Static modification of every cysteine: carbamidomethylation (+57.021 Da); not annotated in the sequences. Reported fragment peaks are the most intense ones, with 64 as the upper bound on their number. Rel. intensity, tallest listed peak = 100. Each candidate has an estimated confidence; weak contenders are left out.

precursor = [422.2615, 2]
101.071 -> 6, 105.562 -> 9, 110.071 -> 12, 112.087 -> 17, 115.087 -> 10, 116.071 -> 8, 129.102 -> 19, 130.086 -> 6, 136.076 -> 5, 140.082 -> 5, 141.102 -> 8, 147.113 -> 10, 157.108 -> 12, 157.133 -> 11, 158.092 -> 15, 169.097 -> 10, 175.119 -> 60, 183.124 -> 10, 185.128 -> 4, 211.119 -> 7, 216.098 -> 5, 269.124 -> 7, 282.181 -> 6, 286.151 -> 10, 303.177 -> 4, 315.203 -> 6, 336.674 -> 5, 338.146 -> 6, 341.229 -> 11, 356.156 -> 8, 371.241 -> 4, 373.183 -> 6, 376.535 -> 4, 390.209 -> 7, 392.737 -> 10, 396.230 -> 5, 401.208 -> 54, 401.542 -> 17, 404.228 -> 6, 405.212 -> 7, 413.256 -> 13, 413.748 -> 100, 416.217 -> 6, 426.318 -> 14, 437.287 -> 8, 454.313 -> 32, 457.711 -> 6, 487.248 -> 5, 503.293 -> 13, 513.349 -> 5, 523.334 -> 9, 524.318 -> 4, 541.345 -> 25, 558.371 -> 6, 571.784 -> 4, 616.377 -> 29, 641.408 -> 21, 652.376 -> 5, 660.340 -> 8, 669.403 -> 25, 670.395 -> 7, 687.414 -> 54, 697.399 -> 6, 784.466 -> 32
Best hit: RALLSQR
How sure: 99%
Lower-ranked matches: -
Modifications: none | Molecular formula: C35H66N14O10 | Error: -0.2 ppm | Matched intensity: 61% | Bonds covered: 6 of 6
Fragment annotation:
101.071 -> 6 = Q immonium, 105.562 -> 9 = ?, 110.071 -> 12 = ?, 112.087 -> 17 = R-NH3 immonium, 115.087 -> 10 = ?, 116.071 -> 8 = ?, 129.102 -> 19 = ?, 130.086 -> 6 = ?, 136.076 -> 5 = ?, 140.082 -> 5 = ?, 141.102 -> 8 = ?, 147.113 -> 10 = ?, 157.108 -> 12 = y1-H2O, 157.133 -> 11 = int. AL-CO, 158.092 -> 15 = y1-NH3, 169.097 -> 10 = ?, 175.119 -> 60 = y1, 183.124 -> 10 = ?, 185.128 -> 4 = int. AL, 211.119 -> 7 = b2-NH3, 216.098 -> 5 = int. SQ, 269.124 -> 7 = ?, 282.181 -> 6 = ?, 286.151 -> 10 = y2-NH3, 303.177 -> 4 = y2, 315.203 -> 6 = ?, 336.674 -> 5 = ?, 338.146 -> 6 = ?, 341.229 -> 11 = b3, 356.156 -> 8 = ?, 371.241 -> 4 = ?, 373.183 -> 6 = y3-NH3, 376.535 -> 4 = ?, 390.209 -> 7 = y3, 392.737 -> 10 = ?, 396.230 -> 5 = ?, 401.208 -> 54 = ?, 401.542 -> 17 = ?, 404.228 -> 6 = ?, 405.212 -> 7 = ?, 413.256 -> 13 = p-H2O^2+, 413.748 -> 100 = p-NH3^2+, 416.217 -> 6 = ?, 426.318 -> 14 = a4, 437.287 -> 8 = b4-NH3, 454.313 -> 32 = b4, 457.711 -> 6 = ?, 487.248 -> 5 = ?, 503.293 -> 13 = y4, 513.349 -> 5 = a5, 523.334 -> 9 = b5-H2O, 524.318 -> 4 = b5-NH3, 541.345 -> 25 = b5, 558.371 -> 6 = ?, 571.784 -> 4 = ?, 616.377 -> 29 = y5, 641.408 -> 21 = a6, 652.376 -> 5 = b6-NH3, 660.340 -> 8 = ?, 669.403 -> 25 = b6, 670.395 -> 7 = ?, 687.414 -> 54 = y6, 697.399 -> 6 = ?, 784.466 -> 32 = ?

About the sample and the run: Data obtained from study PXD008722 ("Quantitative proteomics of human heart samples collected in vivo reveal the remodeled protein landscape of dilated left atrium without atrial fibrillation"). Source species: Homo sapiens. Sample details: material: right atrium biopsy; clinical group: mitral valve regurgitation; fraction: 9. Proteolysis was carried out with trypsin. Acquired on Q Exactive with HCD.